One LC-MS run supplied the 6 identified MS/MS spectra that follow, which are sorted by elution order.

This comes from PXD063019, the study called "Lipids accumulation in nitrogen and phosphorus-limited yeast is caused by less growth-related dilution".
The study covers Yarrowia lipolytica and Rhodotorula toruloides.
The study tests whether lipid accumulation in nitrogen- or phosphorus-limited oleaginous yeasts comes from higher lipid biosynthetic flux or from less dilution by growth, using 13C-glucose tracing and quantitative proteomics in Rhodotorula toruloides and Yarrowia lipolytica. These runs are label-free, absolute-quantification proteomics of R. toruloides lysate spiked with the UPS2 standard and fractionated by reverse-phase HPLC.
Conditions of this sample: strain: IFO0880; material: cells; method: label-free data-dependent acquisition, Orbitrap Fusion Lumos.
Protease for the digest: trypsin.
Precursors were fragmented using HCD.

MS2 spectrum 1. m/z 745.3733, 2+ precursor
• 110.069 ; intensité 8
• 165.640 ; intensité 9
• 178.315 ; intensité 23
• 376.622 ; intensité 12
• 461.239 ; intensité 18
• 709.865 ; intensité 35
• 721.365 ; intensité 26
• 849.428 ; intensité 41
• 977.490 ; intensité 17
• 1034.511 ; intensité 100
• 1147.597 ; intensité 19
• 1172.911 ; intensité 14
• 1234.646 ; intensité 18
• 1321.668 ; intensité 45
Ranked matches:
#1 APSSLGQQSMTNLR 99%
Modified residues: none; Mass error: -2.3 ppm; Backbone bonds with an ion: 8 of 13; Order not fixed by the main ion series: S9-R14
Fragment annotation: 1034.511 y9 | 1321.668 y12 | 849.428 y7 | 709.865 y13²⁺ | 721.365 y6 | 1147.597 y10 | 1234.646 y11 | 977.490 y8

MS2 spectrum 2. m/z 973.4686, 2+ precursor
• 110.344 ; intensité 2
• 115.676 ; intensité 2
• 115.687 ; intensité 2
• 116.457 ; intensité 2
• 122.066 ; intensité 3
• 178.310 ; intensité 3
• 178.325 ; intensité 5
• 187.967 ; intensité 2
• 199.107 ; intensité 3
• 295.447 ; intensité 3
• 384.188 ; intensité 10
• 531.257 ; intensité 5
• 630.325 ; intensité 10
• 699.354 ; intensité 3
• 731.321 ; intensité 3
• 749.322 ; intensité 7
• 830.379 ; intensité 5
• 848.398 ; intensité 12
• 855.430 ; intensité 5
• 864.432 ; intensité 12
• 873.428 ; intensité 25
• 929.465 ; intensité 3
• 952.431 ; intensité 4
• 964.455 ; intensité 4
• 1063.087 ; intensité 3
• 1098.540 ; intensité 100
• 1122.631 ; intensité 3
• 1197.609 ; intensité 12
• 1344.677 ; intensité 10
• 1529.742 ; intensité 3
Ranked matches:
#1 MSPTGQFVPQPATQEEAK 90%
Modified residues: none; Mass error: -1.3 ppm; Backbone bonds with an ion: 5 of 17; Order not fixed by the main ion series: M1-S2, P3-Q6, P9-Q10, P11-K18
Fragment annotation: 1098.540 y10 | 873.428 y8 | 864.432 y16²⁺ | 848.398 b8 | 1197.609 y11 | 1344.677 y12 | 384.188 int(PTGQ) | 630.325 int(PTGQFV) | 749.322 b7 | 531.257 int(PTGQF) | 830.379 b8-H2O | 964.455 precursor-H2O²⁺ | 731.321 b7-H2O | 199.107 int(PT)

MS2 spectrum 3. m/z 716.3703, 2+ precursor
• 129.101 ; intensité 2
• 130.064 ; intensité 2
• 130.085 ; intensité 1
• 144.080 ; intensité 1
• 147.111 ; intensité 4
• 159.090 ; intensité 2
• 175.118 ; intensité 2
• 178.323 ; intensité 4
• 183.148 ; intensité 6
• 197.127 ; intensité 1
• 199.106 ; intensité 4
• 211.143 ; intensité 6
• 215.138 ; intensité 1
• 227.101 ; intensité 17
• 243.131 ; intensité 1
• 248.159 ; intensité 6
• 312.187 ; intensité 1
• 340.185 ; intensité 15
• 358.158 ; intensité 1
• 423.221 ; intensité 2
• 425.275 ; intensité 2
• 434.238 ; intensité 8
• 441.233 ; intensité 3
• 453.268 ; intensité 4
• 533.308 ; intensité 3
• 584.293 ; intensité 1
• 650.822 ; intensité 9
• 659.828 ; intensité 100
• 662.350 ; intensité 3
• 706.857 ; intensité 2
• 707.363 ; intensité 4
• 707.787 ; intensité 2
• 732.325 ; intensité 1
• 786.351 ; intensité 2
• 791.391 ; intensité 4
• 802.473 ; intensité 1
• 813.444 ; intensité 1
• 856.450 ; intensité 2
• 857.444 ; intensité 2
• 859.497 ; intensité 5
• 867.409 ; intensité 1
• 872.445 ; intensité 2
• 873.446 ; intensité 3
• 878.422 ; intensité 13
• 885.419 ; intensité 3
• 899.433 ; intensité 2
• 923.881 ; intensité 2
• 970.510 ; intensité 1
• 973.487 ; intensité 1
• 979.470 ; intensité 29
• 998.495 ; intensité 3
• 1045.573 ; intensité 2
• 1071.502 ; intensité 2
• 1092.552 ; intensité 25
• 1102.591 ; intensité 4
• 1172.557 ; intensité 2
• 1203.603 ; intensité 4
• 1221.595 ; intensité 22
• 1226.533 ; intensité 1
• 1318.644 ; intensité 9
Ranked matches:
#1 IPELTSEEVWTK 99%
Modified residues: none; Mass error: -2.3 ppm; Backbone bonds with an ion: 11 of 11; Order not fixed by the main ion series: none
Fragment annotation: 659.828 y11²⁺ | 979.470 y8 | 1092.552 y9 | 1221.595 y10 | 227.101 int(PE) | 340.185 b3 | 878.422 y7 | 650.822 y11-H2O²⁺ | 1318.644 y11 | 434.238 y3 | 211.143 b2 | 248.159 y2 | 183.148 a2 | 791.391 y6 | 199.106 int(PE-CO) | 453.268 b4 | 707.363 precursor-H2O²⁺ | 147.111 y1 | 533.308 y4 | 441.233 int(PELT) | 998.495 b9 | 662.350 y5 | 159.090 imm W | 899.433 b8 | 425.275 a4 | 129.101 y1-H2O | 243.131 int(EL) | 215.138 int(LT) | 970.510 a9 | 130.085 y1-NH3 | 358.158 int(EEV) | 197.127 int(LT-H2O) | 312.187 a3

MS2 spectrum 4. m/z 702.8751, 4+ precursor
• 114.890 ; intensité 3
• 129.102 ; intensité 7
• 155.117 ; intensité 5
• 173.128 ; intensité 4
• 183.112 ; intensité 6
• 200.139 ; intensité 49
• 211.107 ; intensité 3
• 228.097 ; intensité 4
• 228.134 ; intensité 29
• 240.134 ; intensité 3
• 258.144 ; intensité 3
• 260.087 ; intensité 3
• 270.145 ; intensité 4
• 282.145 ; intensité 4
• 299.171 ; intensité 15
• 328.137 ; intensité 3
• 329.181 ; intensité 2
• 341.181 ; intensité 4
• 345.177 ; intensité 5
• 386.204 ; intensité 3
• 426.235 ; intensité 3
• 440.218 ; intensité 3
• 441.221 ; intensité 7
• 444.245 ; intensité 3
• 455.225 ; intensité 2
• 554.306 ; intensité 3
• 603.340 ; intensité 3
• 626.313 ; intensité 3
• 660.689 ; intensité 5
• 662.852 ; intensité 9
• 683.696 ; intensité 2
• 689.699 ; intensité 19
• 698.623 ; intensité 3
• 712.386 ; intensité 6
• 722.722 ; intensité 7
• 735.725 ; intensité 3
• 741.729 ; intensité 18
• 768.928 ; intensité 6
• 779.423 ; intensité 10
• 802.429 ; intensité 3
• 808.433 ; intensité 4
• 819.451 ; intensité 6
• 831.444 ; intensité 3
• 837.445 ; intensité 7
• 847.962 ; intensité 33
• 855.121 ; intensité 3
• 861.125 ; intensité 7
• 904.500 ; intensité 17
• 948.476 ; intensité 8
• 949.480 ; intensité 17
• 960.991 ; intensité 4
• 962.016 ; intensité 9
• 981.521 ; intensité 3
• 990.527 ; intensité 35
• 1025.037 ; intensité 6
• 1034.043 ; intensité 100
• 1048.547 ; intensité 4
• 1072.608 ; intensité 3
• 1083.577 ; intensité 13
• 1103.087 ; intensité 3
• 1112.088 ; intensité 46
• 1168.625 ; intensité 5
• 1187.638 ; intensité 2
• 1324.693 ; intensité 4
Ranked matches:
#1 NLASSLGVSGDLGTLVHDQSIRDNVLK 99%
Modified residues: none; Mass error: -2.3 ppm; Backbone bonds with an ion: 17 of 26; Order not fixed by the main ion series: N1-L2, Q19-K27
Fragment annotation: 1034.043 y19²⁺ | 200.139 a2 | 1112.088 y21²⁺ | 990.527 y18²⁺ | 847.962 y15²⁺ | 228.134 b2 | 689.699 y19³⁺ | 741.729 y21³⁺ | 904.500 y16²⁺ | 299.171 b3 | 1083.577 y20²⁺ | 779.423 y22³⁺ | 662.852 y11²⁺ | 962.016 y17²⁺ | 837.445 y24³⁺ | 861.125 y25³⁺ | 722.722 y20³⁺ | 129.102 y1-H2O | 819.451 y14²⁺ | 1025.037 y19-H2O²⁺ | 712.386 y12²⁺ | 768.928 y13²⁺ | 345.177 int(SSLG) | 1168.625 y22²⁺ | 660.689 y18³⁺ | 1324.693 y11 | 282.145 b3-NH3 | 808.433 y23³⁺ | 260.087 int(SGD) | 603.340 y16³⁺ | 1072.608 y9 | 258.144 int(SLG) | 1103.087 y21-H2O²⁺ | 802.429 b17-H2O²⁺ | 698.623 precursor-NH3⁴⁺ | 240.134 int(SLG-H2O) | 386.204 b4 | 211.107 b2-NH3 | 981.521 y18-H2O²⁺ | 626.313 b7-NH3 | 455.225 b5-H2O | 329.181 int(QSI) | 1187.638 y10

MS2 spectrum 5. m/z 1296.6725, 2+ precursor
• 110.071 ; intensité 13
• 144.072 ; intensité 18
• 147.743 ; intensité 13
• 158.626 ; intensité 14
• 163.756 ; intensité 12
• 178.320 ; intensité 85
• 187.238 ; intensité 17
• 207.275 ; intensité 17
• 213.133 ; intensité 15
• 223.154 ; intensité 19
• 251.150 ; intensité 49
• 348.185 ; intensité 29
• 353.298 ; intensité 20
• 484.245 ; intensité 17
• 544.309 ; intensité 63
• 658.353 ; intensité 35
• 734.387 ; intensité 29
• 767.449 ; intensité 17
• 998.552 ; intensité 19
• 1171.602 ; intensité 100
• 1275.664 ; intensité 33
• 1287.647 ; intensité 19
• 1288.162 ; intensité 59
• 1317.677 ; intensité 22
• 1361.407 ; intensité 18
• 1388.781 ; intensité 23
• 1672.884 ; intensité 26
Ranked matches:
#1 HLPVATDADGNLINYLQVNPVNSK 90%
Modified residues: none; Mass error: -1.5 ppm; Backbone bonds with an ion: 9 of 23; Order not fixed by the main ion series: H1-L2, P3-D7, A8-D9, G10-L12, N14-Y15, L16-V18, P20-V21, N22-K24
Fragment annotation: 1171.602 y22²⁺ | 544.309 y5 | 1288.162 precursor-NH3²⁺ | 251.150 b2 | 658.353 y6 | 1275.664 y11 | 348.185 y3 | 734.387 b7 | 1672.884 y15 | 1388.781 y12 | 1317.677 b13 | 998.552 y9 | 1287.647 precursor-H2O²⁺ | 223.154 a2 | 110.071 imm H

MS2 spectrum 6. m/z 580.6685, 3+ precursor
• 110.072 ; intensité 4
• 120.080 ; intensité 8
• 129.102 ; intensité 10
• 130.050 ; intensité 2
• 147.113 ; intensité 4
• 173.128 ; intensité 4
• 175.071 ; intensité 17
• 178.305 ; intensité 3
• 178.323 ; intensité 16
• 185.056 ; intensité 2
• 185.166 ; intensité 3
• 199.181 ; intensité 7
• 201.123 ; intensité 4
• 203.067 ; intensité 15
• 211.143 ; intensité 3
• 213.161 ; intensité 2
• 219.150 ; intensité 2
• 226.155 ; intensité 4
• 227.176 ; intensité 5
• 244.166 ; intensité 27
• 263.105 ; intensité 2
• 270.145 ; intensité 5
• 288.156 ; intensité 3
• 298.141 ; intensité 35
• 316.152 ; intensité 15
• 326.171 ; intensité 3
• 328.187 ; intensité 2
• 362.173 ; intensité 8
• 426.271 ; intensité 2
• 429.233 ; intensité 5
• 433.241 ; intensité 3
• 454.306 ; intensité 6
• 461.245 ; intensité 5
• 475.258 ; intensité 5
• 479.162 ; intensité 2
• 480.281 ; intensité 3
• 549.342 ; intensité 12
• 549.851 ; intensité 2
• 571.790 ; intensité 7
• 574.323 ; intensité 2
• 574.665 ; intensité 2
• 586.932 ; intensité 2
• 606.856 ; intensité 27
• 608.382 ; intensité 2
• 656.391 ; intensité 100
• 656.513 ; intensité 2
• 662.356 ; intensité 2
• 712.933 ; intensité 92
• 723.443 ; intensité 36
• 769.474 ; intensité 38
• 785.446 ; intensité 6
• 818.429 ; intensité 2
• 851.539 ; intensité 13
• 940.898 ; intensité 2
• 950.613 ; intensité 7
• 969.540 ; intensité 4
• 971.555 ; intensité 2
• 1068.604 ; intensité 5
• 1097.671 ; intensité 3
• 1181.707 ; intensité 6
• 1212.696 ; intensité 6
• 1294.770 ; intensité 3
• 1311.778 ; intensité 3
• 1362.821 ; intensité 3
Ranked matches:
#1 DSLIVDFVKPTAPLPK 99%
Modified residues: none; Mass error: -1.9 ppm; Backbone bonds with an ion: 11 of 15; Order not fixed by the main ion series: D1-S2, P10-A12, P13-L14
Fragment annotation: 656.391 y12²⁺ | 712.933 y13²⁺ | 769.474 y14²⁺ | 723.443 y7 | 298.141 b3-H2O | 244.166 y2 | 606.856 y11²⁺ | 175.071 a2 | 203.067 b2 | 316.152 b3 | 851.539 y8 | 549.342 y10²⁺ | 129.102 y1-H2O | 362.173 int(VDF) | 120.080 imm F | 950.613 y9 | 199.181 int(LI-CO) | 1212.696 y11 | 454.306 y4 | 227.176 int(LI) | 461.245 int(VDFV) | 270.145 int(PTA) | 429.233 b4 | 475.258 int(IVDF) | 226.155 y2-H2O | 173.128 int(SL-CO) | 147.113 y1 | 201.123 int(SL) | 1097.671 y10 | 288.156 a3 | 185.166 int(IV-CO) | 1311.778 y12 | 480.281 int(PTAPL) | 211.143 int(PL) | 328.187 int(IVD) | 263.105 int(DF) | 185.056 b2-H2O | 574.665 precursor-H2O³⁺ | 426.271 y8²⁺ | 213.161 int(IV) | 608.382 y6-H2O